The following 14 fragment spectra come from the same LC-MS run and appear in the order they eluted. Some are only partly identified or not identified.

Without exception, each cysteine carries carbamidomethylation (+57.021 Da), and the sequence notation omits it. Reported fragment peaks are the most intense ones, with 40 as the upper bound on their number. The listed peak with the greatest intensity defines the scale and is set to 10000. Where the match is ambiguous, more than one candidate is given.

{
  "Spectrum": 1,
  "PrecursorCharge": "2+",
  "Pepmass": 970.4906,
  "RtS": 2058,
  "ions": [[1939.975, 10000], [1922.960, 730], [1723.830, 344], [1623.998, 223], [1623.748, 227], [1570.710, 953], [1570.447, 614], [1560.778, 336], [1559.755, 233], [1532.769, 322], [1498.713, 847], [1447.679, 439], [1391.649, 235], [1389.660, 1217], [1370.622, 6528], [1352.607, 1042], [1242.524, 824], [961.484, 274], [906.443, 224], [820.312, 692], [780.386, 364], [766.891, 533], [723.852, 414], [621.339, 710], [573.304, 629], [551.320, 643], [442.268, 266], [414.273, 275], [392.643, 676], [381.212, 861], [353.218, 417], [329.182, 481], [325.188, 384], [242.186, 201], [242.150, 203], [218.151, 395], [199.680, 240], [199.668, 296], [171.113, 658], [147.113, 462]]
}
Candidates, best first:
* VAASLKPQQEEADGIYAK with a sodium ion in place of a proton (+21.982 Da) (unlocalised) (0.90)
Matched peaks: 1939.98 is prec, 1370.62 is y12, 1389.66 is b13, 1352.61 is y12-H2O, 381.21 is y3, 1498.71 is y13, 171.11 is b2, 551.32 is y5, 329.18 is b4, 147.11 is y1, 723.85 is b14^2, 218.15 is y2, 780.39 is b15^2, 414.27 is a5, 961.48 is prec-H2O^2, 442.27 is b5, 1559.76 is b15, 242.15 is b3, 242.19 is internal LK

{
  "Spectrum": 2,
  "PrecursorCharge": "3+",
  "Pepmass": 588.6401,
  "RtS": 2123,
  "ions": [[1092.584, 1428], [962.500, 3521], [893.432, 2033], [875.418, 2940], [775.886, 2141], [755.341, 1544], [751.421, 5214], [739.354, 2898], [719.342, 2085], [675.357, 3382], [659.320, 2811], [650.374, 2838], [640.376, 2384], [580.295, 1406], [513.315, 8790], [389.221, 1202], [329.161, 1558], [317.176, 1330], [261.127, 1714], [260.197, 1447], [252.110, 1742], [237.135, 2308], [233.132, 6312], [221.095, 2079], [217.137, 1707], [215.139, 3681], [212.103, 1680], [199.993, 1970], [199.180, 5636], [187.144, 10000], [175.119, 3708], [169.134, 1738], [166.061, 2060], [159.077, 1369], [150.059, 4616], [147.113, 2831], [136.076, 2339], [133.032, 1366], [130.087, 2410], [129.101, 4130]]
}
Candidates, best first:
* ILGEGSN[+0.9840]GGNITHPAAVR (0.85)
PTMs: deamidation on N7
Calculated monoisotopic mass: 1762.8962 Da
Share of listed intensity explained: 25%
Matched peaks: 513.32 is y5, 199.18 is a2, 751.42 is y7, 175.12 is y1, 650.37 is y6, 1092.58 is y11, 317.18 is y6-NH3^2

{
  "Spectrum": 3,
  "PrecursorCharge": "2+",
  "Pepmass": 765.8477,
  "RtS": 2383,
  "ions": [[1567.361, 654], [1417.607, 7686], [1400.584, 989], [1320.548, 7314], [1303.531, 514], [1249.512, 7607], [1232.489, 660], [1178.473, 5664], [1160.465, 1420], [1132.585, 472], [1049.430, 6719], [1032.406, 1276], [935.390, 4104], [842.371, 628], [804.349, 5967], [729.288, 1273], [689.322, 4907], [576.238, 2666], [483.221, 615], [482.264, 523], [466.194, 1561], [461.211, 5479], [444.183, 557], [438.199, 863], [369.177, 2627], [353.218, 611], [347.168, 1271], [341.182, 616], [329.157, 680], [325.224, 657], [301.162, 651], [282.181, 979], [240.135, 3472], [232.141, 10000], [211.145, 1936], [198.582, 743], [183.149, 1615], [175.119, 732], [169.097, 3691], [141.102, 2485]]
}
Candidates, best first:
* IPAAENMDIDNN[+0.9840]GR (0.99)
PTMs: deamidation on N12
Calculated monoisotopic mass: 1529.6780 Da
Share of listed intensity explained: 93%
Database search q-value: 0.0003
Matched peaks: 232.14 is y2, 1417.61 is y13, 1249.51 is y11, 1320.55 is y12, 1049.43 is y9, 804.35 is y7, 1178.47 is y10, 461.21 is y4, 689.32 is y6, 935.39 is y8, 169.10 is internal PA, 240.14 is internal PAA, 576.24 is y5, 369.18 is internal PAAE, 141.10 is internal PA-CO, 211.15 is b2, 183.15 is a2, 1160.47 is y10-H2O, 1032.41 is y9-NH3, 347.17 is y3, 1400.58 is y13-NH3, 282.18 is b3, 175.12 is y1, 329.16 is y3-H2O, 1232.49 is y11-NH3, 325.22 is a4, 842.37 is b8, 483.22 is internal PAAEN, 353.22 is b4, 444.18 is y4-NH3, 482.26 is b5, 1303.53 is y12-NH3

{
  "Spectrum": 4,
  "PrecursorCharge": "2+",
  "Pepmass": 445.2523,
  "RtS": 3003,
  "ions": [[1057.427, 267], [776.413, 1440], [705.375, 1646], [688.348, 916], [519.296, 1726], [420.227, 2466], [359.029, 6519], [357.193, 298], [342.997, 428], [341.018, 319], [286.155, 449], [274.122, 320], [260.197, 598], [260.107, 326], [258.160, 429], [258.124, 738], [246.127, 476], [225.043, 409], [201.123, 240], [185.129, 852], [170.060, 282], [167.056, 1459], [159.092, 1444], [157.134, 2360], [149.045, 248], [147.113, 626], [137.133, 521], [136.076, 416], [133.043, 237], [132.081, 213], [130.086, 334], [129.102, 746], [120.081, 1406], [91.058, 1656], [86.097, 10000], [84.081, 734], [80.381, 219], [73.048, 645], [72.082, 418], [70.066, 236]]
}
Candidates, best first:
* IAWVCLK (0.99)
PTMs: only the fixed ones
Calculated monoisotopic mass: 888.4891 Da
Share of listed intensity explained: 66%
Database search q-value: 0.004
Matched peaks: 86.10 is Imm-L/I, 420.23 is y3, 157.13 is a2, 519.30 is y4, 705.38 is y5, 159.09 is Imm-W, 776.41 is y6, 688.35 is y5-NH3, 185.13 is b2, 129.10 is y1-H2O, 258.12 is internal AW, 84.08 is Imm-K-NH3, 147.11 is y1, 260.20 is y2, 246.13 is internal CL-CO, 286.16 is internal WV, 258.16 is internal WV-CO, 72.08 is Imm-V, 130.09 is y1-NH3, 260.11 is internal VC, 274.12 is internal CL, 357.19 is internal AWV, 133.04 is Imm-C(cam)

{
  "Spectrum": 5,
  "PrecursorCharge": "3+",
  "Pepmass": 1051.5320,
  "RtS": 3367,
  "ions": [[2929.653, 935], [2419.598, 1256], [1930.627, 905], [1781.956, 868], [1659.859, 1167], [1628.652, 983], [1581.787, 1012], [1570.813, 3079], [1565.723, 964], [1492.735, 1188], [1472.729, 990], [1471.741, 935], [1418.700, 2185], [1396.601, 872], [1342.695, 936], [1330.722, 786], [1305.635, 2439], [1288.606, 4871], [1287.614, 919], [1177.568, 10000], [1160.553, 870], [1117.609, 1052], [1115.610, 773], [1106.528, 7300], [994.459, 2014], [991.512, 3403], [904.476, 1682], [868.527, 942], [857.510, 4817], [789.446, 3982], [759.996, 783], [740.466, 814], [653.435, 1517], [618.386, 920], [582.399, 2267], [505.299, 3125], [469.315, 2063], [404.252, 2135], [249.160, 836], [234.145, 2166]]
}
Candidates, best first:
* KNLILASGATNSGDEVYLQADSDGNLTGLSK with an M+1 precursor (0.99)
PTMs: none
Calculated monoisotopic mass: 3150.5681 Da
Share of listed intensity explained: 74%
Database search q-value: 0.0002
Matched peaks: 1177.57 is y12, 1106.53 is y11, 1288.61 is y13-NH3, 789.45 is y8, 991.51 is y10, 505.30 is y5, 1570.81 is b16, 1305.64 is y13, 582.40 is b5, 1418.70 is y14, 234.15 is y2, 404.25 is y4, 469.32 is b4, 904.48 is y9, 653.44 is b6, 1581.79 is y15, 868.53 is b9, 1342.70 is b14, 1471.74 is b15, 618.39 is y6, 1287.61 is y13-H2O, 1160.55 is y12-NH3, 740.47 is b7

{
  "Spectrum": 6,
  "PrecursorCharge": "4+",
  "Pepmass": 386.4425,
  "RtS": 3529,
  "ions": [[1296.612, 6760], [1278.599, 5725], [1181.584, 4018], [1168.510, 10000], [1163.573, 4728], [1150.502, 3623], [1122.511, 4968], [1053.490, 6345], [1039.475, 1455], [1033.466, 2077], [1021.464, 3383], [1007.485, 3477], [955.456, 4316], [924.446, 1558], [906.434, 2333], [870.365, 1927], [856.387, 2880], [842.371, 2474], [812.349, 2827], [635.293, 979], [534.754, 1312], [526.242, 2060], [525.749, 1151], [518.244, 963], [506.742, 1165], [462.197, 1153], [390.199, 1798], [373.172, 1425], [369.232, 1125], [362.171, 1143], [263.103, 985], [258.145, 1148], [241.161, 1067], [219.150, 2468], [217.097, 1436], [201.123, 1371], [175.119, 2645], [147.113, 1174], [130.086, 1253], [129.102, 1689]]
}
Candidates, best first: not identified

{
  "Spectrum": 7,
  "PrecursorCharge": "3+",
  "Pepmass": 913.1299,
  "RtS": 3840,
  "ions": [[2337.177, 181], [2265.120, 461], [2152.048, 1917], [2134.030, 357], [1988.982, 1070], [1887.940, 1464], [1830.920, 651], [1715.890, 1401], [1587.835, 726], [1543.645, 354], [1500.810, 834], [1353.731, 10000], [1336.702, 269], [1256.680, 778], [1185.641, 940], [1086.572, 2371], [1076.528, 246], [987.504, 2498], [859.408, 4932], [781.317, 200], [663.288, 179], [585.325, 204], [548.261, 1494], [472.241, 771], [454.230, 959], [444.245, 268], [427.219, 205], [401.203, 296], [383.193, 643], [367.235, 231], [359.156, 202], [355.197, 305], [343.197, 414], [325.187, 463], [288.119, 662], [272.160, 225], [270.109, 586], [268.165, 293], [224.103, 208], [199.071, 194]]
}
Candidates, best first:
* ESALAIYTGN[+0.9840]GASFPAVVKPVDNMGAR with an M+1 precursor (0.90)
PTMs: deamidation on N10
Calculated monoisotopic mass: 2735.3589 Da
Share of listed intensity explained: 95%
Matched peaks: 1353.73 is y13, 859.41 is y8, 987.50 is y9, 1086.57 is y10, 2152.05 is y21, 548.26 is y5, 1887.94 is y19, 1715.89 is y17, 1988.98 is y20, 454.23 is b5-H2O, 1185.64 is y11, 1500.81 is y14, 1256.68 is y12, 472.24 is b5, 1587.84 is y15, 288.12 is b3, 1830.92 is y18, 383.19 is b4-H2O, 270.11 is b3-H2O, 2265.12 is y22, 343.20 is internal SALA, 2134.03 is y21-H2O, 401.20 is b4, 268.17 is internal PAV, 1336.70 is y13-NH3, 444.25 is a5, 1076.53 is y21^2, 367.24 is internal PAVV, 272.16 is internal SAL, 585.33 is b6, 199.07 is b2-H2O, 663.29 is y6

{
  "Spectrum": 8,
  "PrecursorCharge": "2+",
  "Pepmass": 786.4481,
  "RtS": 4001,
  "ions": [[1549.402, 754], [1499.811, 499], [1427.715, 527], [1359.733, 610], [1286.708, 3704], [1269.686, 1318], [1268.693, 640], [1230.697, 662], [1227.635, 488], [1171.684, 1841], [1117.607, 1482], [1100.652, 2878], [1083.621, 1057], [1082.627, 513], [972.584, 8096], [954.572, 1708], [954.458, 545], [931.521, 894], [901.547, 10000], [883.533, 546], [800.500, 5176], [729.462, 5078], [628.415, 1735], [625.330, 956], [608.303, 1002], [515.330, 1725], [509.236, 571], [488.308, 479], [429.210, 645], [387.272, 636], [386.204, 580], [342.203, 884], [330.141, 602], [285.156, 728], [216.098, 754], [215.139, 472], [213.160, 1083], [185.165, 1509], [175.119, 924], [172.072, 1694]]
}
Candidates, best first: not identified

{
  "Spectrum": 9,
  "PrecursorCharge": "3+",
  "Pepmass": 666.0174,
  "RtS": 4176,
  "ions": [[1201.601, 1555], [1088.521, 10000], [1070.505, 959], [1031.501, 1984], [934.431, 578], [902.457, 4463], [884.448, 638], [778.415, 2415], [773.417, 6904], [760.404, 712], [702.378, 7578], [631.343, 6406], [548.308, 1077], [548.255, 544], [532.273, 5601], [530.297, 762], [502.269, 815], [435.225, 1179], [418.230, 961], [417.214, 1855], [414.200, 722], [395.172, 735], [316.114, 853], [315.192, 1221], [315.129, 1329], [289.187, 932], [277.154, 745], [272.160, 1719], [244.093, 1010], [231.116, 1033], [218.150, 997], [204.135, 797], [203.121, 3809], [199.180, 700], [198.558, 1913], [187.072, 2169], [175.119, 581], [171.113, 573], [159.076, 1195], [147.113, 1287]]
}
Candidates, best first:
* M[+15.9949]VSALYLIGEEAAVNEAAK with an M+1 precursor (0.90)
PTMs: oxidation on M1
Calculated monoisotopic mass: 1994.0030 Da
Share of listed intensity explained: 76%
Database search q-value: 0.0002
Matched peaks: 1088.52 is y11, 702.38 is y7, 773.42 is y8, 631.34 is y6, 532.27 is y5, 902.46 is y9, 187.07 is internal GE, 1031.50 is y10, 272.16 is y3-NH3, 1201.60 is y12, 315.13 is internal NEA, 147.11 is y1, 159.08 is internal SA, 435.23 is internal SALY, 244.09 is internal NE, 218.15 is y2, 418.23 is y4, 1070.51 is y11-H2O, 289.19 is y3, 316.11 is internal GEE, 277.15 is internal LY, 414.20 is internal AVNE, 884.45 is y9-H2O, 171.11 is internal IG

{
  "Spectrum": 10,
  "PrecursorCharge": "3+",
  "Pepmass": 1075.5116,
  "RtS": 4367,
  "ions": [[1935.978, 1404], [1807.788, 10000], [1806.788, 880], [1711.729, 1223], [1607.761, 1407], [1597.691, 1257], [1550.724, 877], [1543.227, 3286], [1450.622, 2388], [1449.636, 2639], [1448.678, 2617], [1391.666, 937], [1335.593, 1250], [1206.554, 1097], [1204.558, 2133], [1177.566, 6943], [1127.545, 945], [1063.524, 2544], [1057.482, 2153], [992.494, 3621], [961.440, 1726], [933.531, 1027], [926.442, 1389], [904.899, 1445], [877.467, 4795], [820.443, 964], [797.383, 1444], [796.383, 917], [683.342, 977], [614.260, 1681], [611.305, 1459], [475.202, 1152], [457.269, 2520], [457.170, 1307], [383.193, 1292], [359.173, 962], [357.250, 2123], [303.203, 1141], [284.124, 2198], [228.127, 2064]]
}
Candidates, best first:
* DPADVCASVVM[+15.9949]TLRSGTGDVNADGSSTTSPIK (0.90)
PTMs: oxidation on M11
Calculated monoisotopic mass: 3223.4973 Da
Share of listed intensity explained: 36%
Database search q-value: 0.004
Matched peaks: 1177.57 is y12, 877.47 is y9, 992.49 is y10, 1448.68 is y15, 1063.52 is y11, 284.12 is b3, 357.25 is y3, 614.26 is internal PADVCA, 383.19 is internal PADV, 820.44 is y8, 1391.67 is y14

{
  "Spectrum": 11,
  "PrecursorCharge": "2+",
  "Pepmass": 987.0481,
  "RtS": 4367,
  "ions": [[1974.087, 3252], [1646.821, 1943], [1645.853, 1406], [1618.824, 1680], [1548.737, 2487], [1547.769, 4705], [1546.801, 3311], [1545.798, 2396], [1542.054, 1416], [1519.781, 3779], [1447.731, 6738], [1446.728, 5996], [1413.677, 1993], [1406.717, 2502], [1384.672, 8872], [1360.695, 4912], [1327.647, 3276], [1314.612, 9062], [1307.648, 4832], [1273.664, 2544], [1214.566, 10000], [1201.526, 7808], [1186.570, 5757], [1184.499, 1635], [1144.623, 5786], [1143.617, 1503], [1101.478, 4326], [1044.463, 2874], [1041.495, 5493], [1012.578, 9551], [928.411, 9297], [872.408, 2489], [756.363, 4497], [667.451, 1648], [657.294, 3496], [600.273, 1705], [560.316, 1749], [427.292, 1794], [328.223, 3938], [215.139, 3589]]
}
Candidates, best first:
* TIIVVSSEMPEILGITNR with an M+1 precursor (0.90)
PTMs: none
Calculated monoisotopic mass: 1971.0711 Da
Share of listed intensity explained: 28%
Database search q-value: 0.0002
Matched peaks: 1012.58 is y9, 1447.73 is y13 isotope, 1446.73 is y13, 1144.62 is y10 isotope, 328.22 is b3, 215.14 is b2, 1546.80 is y14 isotope, 1545.80 is y14, 427.29 is b4, 560.32 is y5, 1143.62 is y10

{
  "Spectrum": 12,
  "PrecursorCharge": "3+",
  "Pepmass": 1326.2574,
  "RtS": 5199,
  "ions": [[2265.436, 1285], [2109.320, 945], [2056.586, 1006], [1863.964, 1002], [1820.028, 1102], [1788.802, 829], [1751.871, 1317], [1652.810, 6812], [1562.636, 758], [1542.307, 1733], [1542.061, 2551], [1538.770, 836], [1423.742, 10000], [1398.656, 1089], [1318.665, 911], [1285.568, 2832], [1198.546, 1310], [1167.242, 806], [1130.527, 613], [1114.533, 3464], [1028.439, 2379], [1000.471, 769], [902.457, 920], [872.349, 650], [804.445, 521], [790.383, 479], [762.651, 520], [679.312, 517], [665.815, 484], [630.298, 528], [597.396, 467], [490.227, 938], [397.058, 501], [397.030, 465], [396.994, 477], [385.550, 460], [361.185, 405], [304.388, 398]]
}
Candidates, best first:
* ASELEGEFADLN[+0.9840]GWEAENQVEQMLSGLGVDESNHDR (0.30)
* ASELEGEFADLNGWEAENQVEQMLSGLGVDESNHDR with an M+1 precursor (0.20)
* ASELEGEFADLNGWEAEN[+0.9840]QVEQMLSGLGVDESNHDR (0.05)
Matched peaks (first sequence): 1285.57 is y12, 1028.44 is y9, 1198.55 is y11, 1398.66 is y13, 1788.80 is y32^2, 872.35 is y7

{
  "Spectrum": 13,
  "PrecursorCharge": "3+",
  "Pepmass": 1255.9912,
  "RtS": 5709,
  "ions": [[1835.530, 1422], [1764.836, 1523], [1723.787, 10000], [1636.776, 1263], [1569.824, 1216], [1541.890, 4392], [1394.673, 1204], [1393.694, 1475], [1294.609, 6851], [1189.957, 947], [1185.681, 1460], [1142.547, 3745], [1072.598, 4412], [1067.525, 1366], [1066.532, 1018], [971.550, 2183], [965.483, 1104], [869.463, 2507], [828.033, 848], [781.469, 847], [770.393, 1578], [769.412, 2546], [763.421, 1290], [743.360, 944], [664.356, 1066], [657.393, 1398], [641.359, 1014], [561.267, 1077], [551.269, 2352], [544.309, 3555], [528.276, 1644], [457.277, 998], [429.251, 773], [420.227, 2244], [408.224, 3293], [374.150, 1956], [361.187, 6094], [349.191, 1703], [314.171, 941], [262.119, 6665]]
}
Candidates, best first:
* NQMPSLDVSGLP[+15.9949]NLTILFCGYNQLTSLNISNVPK with an M+2 precursor (0.35)
* NQM[+15.9949]PSLDVSGLPNLTILFCGYNQLTSLNISNVPK with an M+2 precursor (0.15)
Matched peaks (first sequence): 1072.60 is y10, 1142.55 is b11, 544.31 is y5, 971.55 is y9, 374.15 is b3, 1185.68 is y11, 657.39 is y6, 457.28 is y4

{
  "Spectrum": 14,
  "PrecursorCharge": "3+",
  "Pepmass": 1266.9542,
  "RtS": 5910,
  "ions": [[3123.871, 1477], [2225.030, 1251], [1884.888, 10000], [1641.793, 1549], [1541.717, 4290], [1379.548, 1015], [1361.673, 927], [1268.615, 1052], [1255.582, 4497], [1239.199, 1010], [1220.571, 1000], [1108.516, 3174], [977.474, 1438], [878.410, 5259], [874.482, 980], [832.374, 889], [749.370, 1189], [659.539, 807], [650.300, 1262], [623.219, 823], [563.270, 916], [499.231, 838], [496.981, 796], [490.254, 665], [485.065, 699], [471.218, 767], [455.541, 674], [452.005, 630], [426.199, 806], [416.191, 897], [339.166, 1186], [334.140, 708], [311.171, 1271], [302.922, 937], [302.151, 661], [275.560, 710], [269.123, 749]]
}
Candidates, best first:
* ENINPGSKTFNDAYTFLPFGNTLFMVEVSGEETK with an M+2 precursor (0.80)
* ENINPGSKTFN[+0.9840]DAYTFLPFGNTLFMVEVSGEETK with an M+1 precursor (0.05)
Matched peaks (first sequence): 1884.89 is y17, 878.41 is y8, 1255.58 is y11, 1108.52 is y10, 977.47 is y9, 650.30 is y6, 749.37 is y7, 339.17 is b3-H2O, 563.27 is y5, 416.19 is internal PFGN, 471.22 is b4, 269.12 is internal NPG, 302.15 is internal PFG

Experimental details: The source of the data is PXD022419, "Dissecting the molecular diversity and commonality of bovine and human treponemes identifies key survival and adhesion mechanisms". Sample details: organism: Treponema phagedenis; material: cell pellet. Digestion: trypsin. These spectra were measured on Q Exactive.